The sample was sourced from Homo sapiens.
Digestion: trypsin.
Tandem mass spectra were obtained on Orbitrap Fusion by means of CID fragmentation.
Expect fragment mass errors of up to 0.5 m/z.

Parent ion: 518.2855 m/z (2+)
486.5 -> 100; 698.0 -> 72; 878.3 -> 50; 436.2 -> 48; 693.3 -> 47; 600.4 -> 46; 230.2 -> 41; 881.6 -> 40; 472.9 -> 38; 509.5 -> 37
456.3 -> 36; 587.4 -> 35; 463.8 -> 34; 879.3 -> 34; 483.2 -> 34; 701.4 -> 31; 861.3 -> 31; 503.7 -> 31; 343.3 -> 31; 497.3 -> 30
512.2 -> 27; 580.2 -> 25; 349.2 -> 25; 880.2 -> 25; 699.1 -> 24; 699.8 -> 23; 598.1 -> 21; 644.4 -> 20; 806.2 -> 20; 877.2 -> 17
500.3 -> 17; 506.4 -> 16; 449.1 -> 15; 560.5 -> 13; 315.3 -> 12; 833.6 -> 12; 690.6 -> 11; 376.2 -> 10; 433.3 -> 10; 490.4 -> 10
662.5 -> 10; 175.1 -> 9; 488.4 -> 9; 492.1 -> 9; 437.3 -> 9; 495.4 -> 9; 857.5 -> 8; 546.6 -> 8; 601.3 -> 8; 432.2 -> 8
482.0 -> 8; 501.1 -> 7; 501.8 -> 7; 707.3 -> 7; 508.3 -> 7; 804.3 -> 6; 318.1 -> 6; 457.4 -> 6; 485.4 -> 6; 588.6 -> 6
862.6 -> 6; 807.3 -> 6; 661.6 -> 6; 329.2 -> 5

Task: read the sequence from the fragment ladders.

Since the precursor at m/z 518.2855 has charge 2+, its neutral mass is 1034.556 Da.

For the y series, read from the C-terminus and start from water plus a proton (19.018):
y1 175.1: +156.1 = R
y? 449.1: +274.0 = possibly C(+57.02) + N, or H + H (order not shown)
y? 580.2: +131.1 = M
y? 693.3: +113.1 = L/I
From the last y ion to the whole peptide (MH+): 342.3 = L/I with the terminal +229.16

b ions in order from the N-terminus, measured from a proton (1.007):
b1 343.3: +342.3 = L/I with the terminal +229.16
b2 456.3: +113.0 = L/I
b3 587.4: +131.1 = M
b4 644.4: +57.0 = G
b5 701.4: +57.0 = G
b6 861.3: +159.9 = C(+57.02)
The whole peptide (MH+ - H2O) lies 156.3 above the last b ion, matching R

Match: (+229.16)-LLMGGC(+57.02)R, calculated mass 1034.557 Da. The steps do not tell L from I, so the letters chosen there are not shown by the ladders.

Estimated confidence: secure
Annotated peaks: y1 at 175.1, y4 at 449.1, y5 at 580.2, y6 at 693.3, b1 at 343.3, b2 at 456.3, b3 at 587.4, b4 at 644.4, b5 at 701.4, b6 at 861.3, y2-NH3 at 318.1, y4-NH3 at 432.2, a1 at 315.3, prec-H2O++ at 509.5, b2 iso1 at 457.4, b3 iso1 at 588.6